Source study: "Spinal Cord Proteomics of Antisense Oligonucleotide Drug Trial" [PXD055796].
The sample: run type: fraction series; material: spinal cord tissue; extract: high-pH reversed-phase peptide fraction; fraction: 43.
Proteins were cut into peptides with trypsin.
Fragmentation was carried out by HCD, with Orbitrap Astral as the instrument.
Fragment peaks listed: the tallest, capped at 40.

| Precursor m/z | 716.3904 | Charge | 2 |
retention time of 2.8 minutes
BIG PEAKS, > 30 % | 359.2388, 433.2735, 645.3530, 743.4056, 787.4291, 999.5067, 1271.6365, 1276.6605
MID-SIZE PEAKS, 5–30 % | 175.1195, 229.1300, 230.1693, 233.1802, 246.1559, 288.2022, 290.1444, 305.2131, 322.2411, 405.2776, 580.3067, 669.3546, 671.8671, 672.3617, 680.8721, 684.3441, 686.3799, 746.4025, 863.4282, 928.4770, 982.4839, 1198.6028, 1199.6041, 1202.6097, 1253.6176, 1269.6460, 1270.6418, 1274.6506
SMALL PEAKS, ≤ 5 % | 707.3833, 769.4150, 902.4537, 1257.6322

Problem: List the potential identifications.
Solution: [TMTpro]-QPDTPTELRA (confidence 0.99)

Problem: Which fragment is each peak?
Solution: 229.1300 -> y2-NH3 | 246.1559 -> y2 | 305.2131 -> whole tag | 359.2388 -> y3 | 405.2776 -> a1 | 433.2735 -> b1 | 645.3530 -> b3 | 669.3546 -> y6-NH3 | 671.8671 -> b9^2 | 686.3799 -> y6 | 707.3833 -> parent-H2O^2 | 746.4025 -> b4 | 769.4150 -> y7-H2O | 787.4291 -> y7 | 902.4537 -> y8 | 982.4839 -> y9-NH3 | 999.5067 -> y9